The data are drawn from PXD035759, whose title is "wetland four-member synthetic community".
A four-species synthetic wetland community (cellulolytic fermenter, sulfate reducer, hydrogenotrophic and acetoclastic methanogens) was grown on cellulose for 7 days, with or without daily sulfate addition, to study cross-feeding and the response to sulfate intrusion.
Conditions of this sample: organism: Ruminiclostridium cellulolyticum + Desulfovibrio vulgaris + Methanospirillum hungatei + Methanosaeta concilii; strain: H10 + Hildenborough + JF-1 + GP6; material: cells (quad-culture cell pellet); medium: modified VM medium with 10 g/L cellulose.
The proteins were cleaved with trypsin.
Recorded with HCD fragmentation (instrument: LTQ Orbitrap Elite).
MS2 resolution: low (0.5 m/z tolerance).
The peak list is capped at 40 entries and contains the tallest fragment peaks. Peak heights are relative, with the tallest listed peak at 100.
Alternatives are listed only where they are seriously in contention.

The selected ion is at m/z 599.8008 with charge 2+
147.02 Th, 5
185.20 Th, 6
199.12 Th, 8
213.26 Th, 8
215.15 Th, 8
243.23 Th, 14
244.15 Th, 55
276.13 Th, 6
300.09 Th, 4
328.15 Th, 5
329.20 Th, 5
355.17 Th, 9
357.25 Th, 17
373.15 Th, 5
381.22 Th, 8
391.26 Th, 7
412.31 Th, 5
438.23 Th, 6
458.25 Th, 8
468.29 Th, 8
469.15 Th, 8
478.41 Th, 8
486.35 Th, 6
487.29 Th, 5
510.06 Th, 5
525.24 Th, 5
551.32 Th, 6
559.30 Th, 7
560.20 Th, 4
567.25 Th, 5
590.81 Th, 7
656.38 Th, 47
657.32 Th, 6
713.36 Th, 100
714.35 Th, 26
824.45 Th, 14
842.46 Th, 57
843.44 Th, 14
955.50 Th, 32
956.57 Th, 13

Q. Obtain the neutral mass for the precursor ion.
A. 1197.587 Da, i.e. (m/z − 1.00728) × 2.

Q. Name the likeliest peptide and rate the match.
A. SGVLEGPPADEK
Confidence in the match: firm

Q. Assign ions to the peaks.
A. 147.02 is y1+ | 276.13 is y2+ | 391.26 is y3+ | 559.30 is y5+ | 656.38 is y6+ | 713.36 is y7+ | 842.46 is y8+ | 955.50 is y9+ | 478.41 is y9++ | 244.15 is b3+ | 357.25 is b4+ | 486.35 is b5+ | 373.15 is y3-H2O+ | 824.45 is y8-H2O+ | 468.29 is b5-H2O+ | 525.24 is b6-H2O+ | 458.25 is a5+ | 590.81 is precursor-H2O++ | 657.32 is y6+ isotope | 714.35 is y7+ isotope | 843.44 is y8+ isotope | 956.57 is y9+ isotope

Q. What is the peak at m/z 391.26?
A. Assignment for m/z 391.26: y3+, i.e. the last 3 residues (DEK), charge 1+.

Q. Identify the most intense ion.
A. m/z 713.36, ion y7+, the last 7 residues (GPPADEK), charge 1+.

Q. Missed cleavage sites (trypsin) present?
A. Zero.

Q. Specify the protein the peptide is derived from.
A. Glucanase (Ccel_1249, B8I0N0, Ruminiclostridium cellulolyticum), residues 392 to 403.